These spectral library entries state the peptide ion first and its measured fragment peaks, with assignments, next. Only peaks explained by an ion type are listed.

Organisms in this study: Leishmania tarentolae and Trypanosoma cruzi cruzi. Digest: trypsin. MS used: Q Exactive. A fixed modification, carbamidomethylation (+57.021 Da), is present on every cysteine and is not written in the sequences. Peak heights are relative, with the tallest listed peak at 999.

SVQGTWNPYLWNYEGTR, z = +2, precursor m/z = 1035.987
159.092 <104> = immonium W
159.113 <273> = a2
186.088 <87> = internal-QG
187.108 <120> = b2
228.134 <50> = internal-VQ
285.155 <52> = internal-VQG
287.136 <77> = internal-QGT
315.166 <140> = b3
333.188 <115> = y3
455.220 <82> = b5-H2O
462.232 <49> = y4
625.300 <64> = y5
641.306 <71> = b6-H2O
739.337 <284> = y6
925.410 <293> = y7
1038.503 <166> = y8
1298.615 <999> = y10
1412.675 <376> = y11
1598.751 <231> = y12
1756.786 <127> = y14
Estimated probability: 99%